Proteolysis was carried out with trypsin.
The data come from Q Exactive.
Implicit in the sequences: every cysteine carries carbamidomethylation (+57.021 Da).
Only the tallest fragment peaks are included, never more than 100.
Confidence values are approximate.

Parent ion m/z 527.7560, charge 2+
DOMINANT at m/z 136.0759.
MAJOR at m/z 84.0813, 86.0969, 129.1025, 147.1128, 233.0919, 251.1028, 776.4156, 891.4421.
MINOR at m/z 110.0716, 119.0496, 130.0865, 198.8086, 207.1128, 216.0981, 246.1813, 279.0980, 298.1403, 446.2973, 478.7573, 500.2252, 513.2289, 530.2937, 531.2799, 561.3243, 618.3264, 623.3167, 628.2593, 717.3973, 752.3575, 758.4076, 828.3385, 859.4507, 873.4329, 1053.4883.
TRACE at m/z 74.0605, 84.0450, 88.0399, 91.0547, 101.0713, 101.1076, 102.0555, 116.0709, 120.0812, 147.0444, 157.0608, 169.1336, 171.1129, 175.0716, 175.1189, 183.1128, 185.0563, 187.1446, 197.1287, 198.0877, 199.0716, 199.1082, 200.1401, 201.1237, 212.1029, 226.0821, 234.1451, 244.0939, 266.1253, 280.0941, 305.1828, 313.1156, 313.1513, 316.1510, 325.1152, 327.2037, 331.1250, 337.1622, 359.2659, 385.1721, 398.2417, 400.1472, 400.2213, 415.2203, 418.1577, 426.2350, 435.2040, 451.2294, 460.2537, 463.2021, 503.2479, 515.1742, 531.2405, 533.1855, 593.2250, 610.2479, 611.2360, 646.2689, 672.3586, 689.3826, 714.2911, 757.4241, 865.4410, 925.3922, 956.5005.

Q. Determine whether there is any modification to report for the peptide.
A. Nope.

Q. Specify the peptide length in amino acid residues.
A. Residue count: 9.

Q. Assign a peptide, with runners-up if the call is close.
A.
  YDSQDSLVK	99%

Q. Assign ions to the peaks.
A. 84.0450 imm Q-NH3, 84.0813 imm K-NH3, 86.0969 imm L/I, 88.0399 imm D, 101.0713 imm Q, 101.1076 imm K, 129.1025 y1-H2O, 130.0865 y1-NH3, 136.0759 imm Y, 147.1128 y1, 183.1128 int. SL-H2O, 198.0877 int. SQ-H2O, 201.1237 int. SL, 216.0981 int. SQ, 244.0939 int. QD, 246.1813 y2, 251.1028 a2, 279.0980 b2, 298.1403 int. DSL-H2O, 313.1156 int. DSQ-H2O, 316.1510 int. DSL, 331.1250 int. DSQ, 359.2659 y3, 415.2203 int. DSLV, 418.1577 int. SQDS, 446.2973 y4, 561.3243 y5, 672.3586 y6-NH3, 689.3826 y6, 758.4076 y7-H2O, 776.4156 y7, 873.4329 y8-H2O, 891.4421 y8